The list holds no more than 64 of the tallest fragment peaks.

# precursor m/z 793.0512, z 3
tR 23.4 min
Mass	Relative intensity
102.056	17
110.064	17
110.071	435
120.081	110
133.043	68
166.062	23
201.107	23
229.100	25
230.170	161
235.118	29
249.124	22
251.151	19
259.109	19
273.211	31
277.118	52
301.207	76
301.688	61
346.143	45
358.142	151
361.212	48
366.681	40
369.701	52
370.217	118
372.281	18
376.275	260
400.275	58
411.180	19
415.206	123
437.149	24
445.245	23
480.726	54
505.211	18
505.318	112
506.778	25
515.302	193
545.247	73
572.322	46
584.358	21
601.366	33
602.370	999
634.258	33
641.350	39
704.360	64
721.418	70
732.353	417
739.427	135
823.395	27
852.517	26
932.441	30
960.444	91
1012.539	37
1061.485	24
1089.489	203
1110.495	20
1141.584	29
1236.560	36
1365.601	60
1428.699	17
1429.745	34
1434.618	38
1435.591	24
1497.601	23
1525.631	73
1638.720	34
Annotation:
| m/z | ion |
|---|---|
| 376.28 | y1 |
| 505.32 | y2 |
| 602.37 | y3 |
| 301.69 | y3++ |
| 739.43 | y4 |
| 370.22 | y4++ |
| 852.52 | y5 |
| 1012.54 | y6 |
| 506.78 | y6++ |
| 1141.58 | y7 |
| 823.40 | y11++ |
| 301.21 | b1 |
| 400.28 | b2 |
| 515.30 | b3 |
| 572.32 | b4 |
| 732.35 | b5 |
| 960.44 | b7 |
| 1089.49 | b8 |
| 1236.56 | b9 |
| 1365.60 | b10 |
| 1525.63 | b11 |
| 1638.72 | b12 |
| 584.36 | y3-H2O |
| 721.42 | y4-H2O |
| 361.21 | y4-H2O++ |
| 273.21 | a1 |
| 372.28 | a2 |
| 704.36 | a5 |
| 201.11 | internal PM-CO |
| 229.10 | internal PM |
| 235.12 | internal HP |
| 249.12 | internal EF-CO |
| 251.15 | internal IH |
| 259.11 | internal EF-H2O |
| 277.12 | internal EF |
| 358.14 | internal PME |
| 411.18 | internal C(cam)IH |
| 437.15 | internal FEC(cam) |
| 505.21 | internal PMEF |
| 102.06 | immonium E |
| 110.07 | immonium H |
| 120.08 | immonium F |
| 133.04 | immonium C(cam) |
| 230.17 | tag ion |
Putative peptide: (tmt)-AVDGC(cam)PMEFEC(cam)IHPEK(tmt) (99%)
PTMs: a TMT 6/10/11-plex tag on the N-terminus, carbamidomethylation on C5, carbamidomethylation on C11 and a TMT 6/10/11-plex tag on K16 | Chemical formula: C97[13C]8H163N23[15N]2O31S3 | Calculated mass: 2376.1318 Da | Bonds covered: 14 of 15 | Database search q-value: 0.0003 | Order not shown by the fragments: P6-M7

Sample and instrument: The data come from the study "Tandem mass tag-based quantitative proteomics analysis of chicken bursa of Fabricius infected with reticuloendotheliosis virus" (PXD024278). The sample was obtained from Gallus gallus. Sample conditions: strain: specific-pathogen-free chicken; material: bursa of Fabricius; fraction: 5. The sample was digested using trypsin. Fragmentation: HCD; instrument: Q Exactive Plus.